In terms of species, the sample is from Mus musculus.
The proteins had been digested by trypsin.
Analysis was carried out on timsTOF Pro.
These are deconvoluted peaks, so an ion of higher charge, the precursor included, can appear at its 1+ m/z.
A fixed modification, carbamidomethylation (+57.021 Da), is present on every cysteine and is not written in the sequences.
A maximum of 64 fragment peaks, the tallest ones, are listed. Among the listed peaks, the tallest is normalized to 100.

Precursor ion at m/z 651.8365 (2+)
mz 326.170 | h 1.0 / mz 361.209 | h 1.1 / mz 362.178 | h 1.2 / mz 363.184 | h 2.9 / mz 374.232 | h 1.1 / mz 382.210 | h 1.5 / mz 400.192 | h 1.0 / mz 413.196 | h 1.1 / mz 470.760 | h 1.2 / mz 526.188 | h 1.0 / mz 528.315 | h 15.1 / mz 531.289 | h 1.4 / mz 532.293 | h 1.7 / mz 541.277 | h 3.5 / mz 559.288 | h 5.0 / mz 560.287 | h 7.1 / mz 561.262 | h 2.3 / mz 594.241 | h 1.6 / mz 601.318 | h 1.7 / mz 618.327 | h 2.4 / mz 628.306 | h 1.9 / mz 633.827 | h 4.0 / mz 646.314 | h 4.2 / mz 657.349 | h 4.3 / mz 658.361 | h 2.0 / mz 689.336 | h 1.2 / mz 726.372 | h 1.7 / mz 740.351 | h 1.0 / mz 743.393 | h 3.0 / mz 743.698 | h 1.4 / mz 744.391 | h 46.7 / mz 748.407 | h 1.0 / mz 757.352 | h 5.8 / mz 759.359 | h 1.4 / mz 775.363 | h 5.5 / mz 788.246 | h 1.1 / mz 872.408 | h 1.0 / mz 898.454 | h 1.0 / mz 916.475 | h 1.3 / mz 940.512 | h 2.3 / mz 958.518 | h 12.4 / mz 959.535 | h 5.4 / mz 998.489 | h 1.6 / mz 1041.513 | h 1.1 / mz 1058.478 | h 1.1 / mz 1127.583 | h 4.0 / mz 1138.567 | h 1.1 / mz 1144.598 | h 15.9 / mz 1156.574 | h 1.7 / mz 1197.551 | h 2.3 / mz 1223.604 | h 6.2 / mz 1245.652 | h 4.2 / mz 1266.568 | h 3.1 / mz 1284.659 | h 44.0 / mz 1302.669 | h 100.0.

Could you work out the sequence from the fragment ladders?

Precursor: m/z 651.8365; charge: 2+; neutral mass: 1301.658 Da.

y series, C-terminal end first, starting from the mass of water plus a proton (19.018):
y ion 374.232: +355.214 = a gap of unknown composition
y ion 528.315: +154.083 = a mass that would fit G + P
y ion 657.349: +129.034 = E
y ion 744.391: +87.042 = S
y ion 958.518: +214.127 = a mass that would fit L/I + T
y ion 1144.598: +186.080 = W
y ion 1245.652: +101.054 = T
Intact peptide (MH+) less the final y ion: 57.01 = G

b series | from N-terminus | start H+ (1.007):
b ion 559.288: +558.281 = a gap of unknown composition
b ion 646.314: +87.026 = S
b ion 775.363: +129.049 = E
b ion 872.408: +97.045 = P
b ion 1156.574: +284.166 = a mass that would fit Q + R
Mass difference, last b ion to MH+ minus H2O: 128.08 = K

Joining the ladders at b 872.408 and y 374.232: 57.03 = G
Joining the ladders at b 1156.574 and y 374.232: 227.13 = a mass that would fit A + R, or L/I + N, or Q + V

What the steps support is GTW[214.127 Da]SEPG[227.13 Da]K; they leave the rest open.

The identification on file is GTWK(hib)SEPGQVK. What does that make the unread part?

Gap 214.127 -> K(hib) (214.132)
Gap 227.13 -> QV (227.127)
Total: 1301.662 Da calculated, 1301.658 Da from the precursor.

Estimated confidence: strong
Labelled peaks: 374.232 is y3, 382.210 is internal-PGQV, 470.760 is y8-H2O(2+), 528.315 is y5, 531.289 is a4, 541.277 is b4-H2O, 559.288 is b4, 618.327 is a5, 628.306 is b5-H2O, 646.314 is b5, 657.349 is y6, 726.372 is y7-H2O, 744.391 is y7, 757.352 is b6-H2O, 775.363 is b6, 872.408 is b7, 940.512 is y8-H2O, 958.518 is y8, 1127.583 is y9-NH3, 1138.567 is b10-H2O, 1144.598 is y9, 1156.574 is b10, 1245.652 is y10, 1302.669 is prec